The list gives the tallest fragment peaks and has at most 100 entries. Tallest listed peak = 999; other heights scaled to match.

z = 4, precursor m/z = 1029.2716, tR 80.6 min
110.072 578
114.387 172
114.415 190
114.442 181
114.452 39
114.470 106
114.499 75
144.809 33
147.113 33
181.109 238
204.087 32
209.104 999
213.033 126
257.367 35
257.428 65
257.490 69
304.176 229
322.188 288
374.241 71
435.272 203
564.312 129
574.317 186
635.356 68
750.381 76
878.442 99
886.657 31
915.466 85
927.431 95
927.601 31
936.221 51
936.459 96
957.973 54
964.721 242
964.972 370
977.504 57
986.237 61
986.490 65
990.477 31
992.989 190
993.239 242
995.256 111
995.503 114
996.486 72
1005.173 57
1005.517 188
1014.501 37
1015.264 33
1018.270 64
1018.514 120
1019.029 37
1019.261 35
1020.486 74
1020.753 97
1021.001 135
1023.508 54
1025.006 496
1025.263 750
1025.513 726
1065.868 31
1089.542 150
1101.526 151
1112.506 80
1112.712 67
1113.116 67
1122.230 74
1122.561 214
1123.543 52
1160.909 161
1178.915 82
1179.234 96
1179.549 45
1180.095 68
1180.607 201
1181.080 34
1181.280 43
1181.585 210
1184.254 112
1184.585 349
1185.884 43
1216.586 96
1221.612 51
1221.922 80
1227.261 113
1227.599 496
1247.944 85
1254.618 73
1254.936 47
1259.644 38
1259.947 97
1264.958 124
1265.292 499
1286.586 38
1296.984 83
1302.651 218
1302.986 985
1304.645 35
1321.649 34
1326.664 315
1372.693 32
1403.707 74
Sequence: HALLEADVAAHQDRIDGITIQARQFQDAGHFDAENIK
P(correct): 90%
Competing matches: none in contention
Precursor error: +3.8 ppm
Source protein: Spectrin alpha chain, non-erythrocytic 1 (Sptan1, P16546)
Protein positions: 720-756
Taxon: Mus musculus
Measured neutral mass: 4113.057 Da
Stretches of unproven order: H1-A2, V8-D16, G17-D27, A28-D32, A33-E34, N35-I36
Fragment matches: imm H (110.07); y1 (147.11); a2 (181.11); b2 (209.10); b3-H2O (304.18); b3 (322.19); y3 (374.24); b4 (435.27); b5 (564.31); y5 (574.32); b6 (635.36); b7 (750.38); b16 2+ (878.44); b27 3+ (1005.17); b19-NH3 2+ (1005.52); precursor-NH3 4+ (1025.01); precursor-NH3 4+ iso1 (1025.26); precursor-NH3 4+ iso2 (1025.51); y10 (1101.53); y30 3+ (1122.23); y30 3+ iso1 (1122.56); y21 2+ (1180.10); y32 3+ (1184.25); y32 3+ iso1 (1184.59); y33 3+ (1227.26); y34 3+ (1264.96); y34 3+ iso1 (1265.29); y35 3+ (1302.65)

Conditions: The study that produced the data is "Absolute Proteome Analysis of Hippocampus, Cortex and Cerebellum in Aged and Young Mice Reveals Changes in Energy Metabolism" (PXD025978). Origin (species): Mus musculus. The protein sample was treated with trypsin for digestion. Spectra were acquired by HCD fragmentation; the instrument was Q Exactive HF.